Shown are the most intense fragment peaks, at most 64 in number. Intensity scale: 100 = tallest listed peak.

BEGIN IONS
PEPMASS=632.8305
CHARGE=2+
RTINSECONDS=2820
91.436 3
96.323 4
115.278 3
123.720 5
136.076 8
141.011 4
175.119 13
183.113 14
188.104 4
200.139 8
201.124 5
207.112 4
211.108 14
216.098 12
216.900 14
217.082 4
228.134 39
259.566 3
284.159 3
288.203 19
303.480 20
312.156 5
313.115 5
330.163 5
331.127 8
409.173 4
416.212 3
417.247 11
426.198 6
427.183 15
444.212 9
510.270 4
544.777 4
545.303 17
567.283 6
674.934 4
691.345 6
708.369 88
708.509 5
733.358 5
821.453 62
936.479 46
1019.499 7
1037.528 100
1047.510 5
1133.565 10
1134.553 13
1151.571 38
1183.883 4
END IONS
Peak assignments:
| m/z | ion |
|---|---|
| 175.12 | y1 +R |
| 288.20 | y2 +L |
| 417.25 | y3 +E |
| 545.30 | y4 +Q |
| 708.37 | y5 +Y |
| 821.45 | y6 +I |
| 936.48 | y7 +D |
| 1037.53 | y8 +T |
| 1151.57 | y9 +N |
| 228.13 | b2 +IN |
| 444.21 | b4 +TD |
| 691.35 | y5-17 |
| 1133.57 | y9-18 |
| 1134.55 | y9-17 |
| 567.28 | y9-18^2+ |
| 211.11 | b2-17 |
| 312.16 | b3-17 |
| 426.20 | b4-18 |
| 427.18 | b4-17 |
| 200.14 | a2 |
| 416.21 | a4 |
| 188.10 | int NT-28 |
| 216.10 | int NT |
| 217.08 | int TD |
| 313.12 | int NTD-18 |
| 331.13 | int NTD |
| 136.08 | immonium Y |
Proposed peptide: INTDIYQELR (confident)
Mods: none | Formula: C55H89N15O19 | Calculated monoisotopic mass: 1263.6459 Da | Error: +0.4 ppm | Share of listed intensity explained: 81% | Bonds covered: 9 of 9 | Observed mass: 1263.646 Da | Residues the ladder does not order: none

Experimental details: The biological source of the sample is Drosophila melanogaster. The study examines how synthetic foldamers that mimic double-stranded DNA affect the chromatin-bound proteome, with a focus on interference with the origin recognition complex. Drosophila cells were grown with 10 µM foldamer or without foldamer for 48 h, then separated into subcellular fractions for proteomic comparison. Conditions of this sample: material: cultured cells; medium: Schneider's Drosophila medium; time: 48 h. Enzyme: trypsin. Tandem mass spectra were obtained on Q Exactive HF by means of HCD fragmentation.